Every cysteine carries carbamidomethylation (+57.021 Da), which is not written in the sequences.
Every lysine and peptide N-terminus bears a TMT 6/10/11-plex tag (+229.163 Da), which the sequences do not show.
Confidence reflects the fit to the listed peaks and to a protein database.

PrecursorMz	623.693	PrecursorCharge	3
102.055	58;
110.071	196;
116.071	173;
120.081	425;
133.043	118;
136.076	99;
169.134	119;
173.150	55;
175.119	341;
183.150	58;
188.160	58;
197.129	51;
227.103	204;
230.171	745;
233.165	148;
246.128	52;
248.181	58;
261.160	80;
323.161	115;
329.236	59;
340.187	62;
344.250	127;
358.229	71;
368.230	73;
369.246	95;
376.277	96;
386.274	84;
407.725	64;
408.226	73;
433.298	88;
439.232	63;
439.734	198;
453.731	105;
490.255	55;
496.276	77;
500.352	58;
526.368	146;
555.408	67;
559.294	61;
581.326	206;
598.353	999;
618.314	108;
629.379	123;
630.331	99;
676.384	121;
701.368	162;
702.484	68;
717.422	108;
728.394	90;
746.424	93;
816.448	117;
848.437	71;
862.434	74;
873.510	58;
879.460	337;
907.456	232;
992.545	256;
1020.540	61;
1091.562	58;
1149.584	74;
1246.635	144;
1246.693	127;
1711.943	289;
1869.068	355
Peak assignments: 175.119: y1 +R; 559.294: b3 +EAE; 630.331: b4 +A; 701.368: b5 +A; 848.437: b6 +F; 1869.068: precursor; 102.055: imm E; 120.081: imm F; 136.076: imm Y; 230.171: intact tag
Proposed peptide: EAEAAFLNVYKR [0.90]
Mods: only the fixed ones; Chemical formula: C80[13C]8H139N19[15N]2O23; Intensity explained: 26%; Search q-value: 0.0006; Protein match: Homeobox protein cut-like 1 (CUX1, P39880); Organism: Homo sapiens; Measured neutral mass: 1868.057 Da

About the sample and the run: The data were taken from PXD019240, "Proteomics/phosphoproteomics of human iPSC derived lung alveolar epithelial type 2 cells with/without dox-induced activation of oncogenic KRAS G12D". Sample: Homo sapiens. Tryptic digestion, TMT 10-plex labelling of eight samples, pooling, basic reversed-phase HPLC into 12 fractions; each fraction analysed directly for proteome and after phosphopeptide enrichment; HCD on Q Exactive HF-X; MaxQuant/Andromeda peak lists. Experimental condition: strain: iPSC line with NKX2-1 GFP and SFTPC tdTomato reporters; material: iPSC-derived alveolar epithelial type 2 cells; genotype: doxycycline-inducible KRAS G12D in AAVS1; extract: whole proteome; tmt mix: doxycycline vs vehicle. Proteolysis: trypsin. Spectra from Q Exactive HF-X. These are deconvoluted peaks, so an ion of higher charge, the precursor included, can appear at its 1+ m/z.